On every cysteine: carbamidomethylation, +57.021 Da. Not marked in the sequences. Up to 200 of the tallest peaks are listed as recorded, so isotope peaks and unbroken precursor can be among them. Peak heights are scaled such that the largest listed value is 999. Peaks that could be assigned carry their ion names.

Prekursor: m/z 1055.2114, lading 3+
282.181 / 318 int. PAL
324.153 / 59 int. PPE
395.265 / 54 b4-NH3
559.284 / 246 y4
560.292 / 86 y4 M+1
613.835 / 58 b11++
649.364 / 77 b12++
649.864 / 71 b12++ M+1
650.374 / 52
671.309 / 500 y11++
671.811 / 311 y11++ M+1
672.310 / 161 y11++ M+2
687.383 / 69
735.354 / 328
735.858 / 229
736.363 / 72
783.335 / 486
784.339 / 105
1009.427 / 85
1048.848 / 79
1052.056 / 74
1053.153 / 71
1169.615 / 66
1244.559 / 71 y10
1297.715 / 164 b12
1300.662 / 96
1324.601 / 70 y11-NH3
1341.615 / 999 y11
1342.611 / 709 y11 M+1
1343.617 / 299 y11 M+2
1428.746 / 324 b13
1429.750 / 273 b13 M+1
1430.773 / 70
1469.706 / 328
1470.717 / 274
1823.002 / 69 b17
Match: KLIGDPNLEFVAMPALLPPEVNMDPEWK (prob. 60%)
Neutral mass: 3162.612 Da

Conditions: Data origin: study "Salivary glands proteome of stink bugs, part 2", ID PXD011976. Organism of origin: Nezara viridula. Salivary glands from four mature females dissected, crushed and sonicated in extraction buffer; reduced, alkylated, cleaned up with a 2D Clean-Up Kit, digested in solution with trypsin; LC-MS/MS on Q Exactive Plus, positive ion mode. Conditions of this sample: material: salivary glands; sex and stage: mature female; extract: soluble protein extract, trypsin digest. Cleaved with trypsin. Recorded on Q Exactive Plus.